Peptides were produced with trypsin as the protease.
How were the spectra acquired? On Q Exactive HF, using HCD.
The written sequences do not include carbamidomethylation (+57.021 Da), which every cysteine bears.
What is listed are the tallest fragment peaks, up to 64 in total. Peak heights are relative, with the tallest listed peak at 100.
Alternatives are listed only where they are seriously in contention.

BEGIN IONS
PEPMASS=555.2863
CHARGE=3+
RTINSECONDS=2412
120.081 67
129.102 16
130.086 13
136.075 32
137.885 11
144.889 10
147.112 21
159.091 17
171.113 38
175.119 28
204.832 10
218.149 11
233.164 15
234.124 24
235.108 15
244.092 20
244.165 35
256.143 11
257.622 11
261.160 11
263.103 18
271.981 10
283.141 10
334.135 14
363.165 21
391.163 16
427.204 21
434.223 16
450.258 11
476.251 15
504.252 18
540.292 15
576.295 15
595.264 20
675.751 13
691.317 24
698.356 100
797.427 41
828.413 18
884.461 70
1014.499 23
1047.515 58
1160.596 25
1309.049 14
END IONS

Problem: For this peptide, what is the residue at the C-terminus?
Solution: Arginine (R).

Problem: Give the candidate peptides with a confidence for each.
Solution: IGADFLYSVGTIHDR
Confidence in the match: 0.99

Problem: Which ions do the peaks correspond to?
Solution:
mz,ion
175.12,y(1)
427.20,y(3)
540.29,y(4)
698.36,y(6)
797.43,y(7)
884.46,y(8)
1047.52,y(9)
1160.60,y(10)
171.11,b(2)
504.25,b(5)
434.22,y(8)-17^2
476.25,a(5)
233.16,internal-FL-28
235.11,internal-DF-28
244.09,internal-GAD
261.16,internal-FL
263.10,internal-DF
391.16,internal-GADF
120.08,imm(F)
136.08,imm(Y)

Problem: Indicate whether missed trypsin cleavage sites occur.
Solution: Missed sites: 0.

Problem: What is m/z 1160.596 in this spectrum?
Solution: m/z 1160.596 is labelled y(10), which refers to the last 10 residues (LYSVGTIHDR), charge 1+.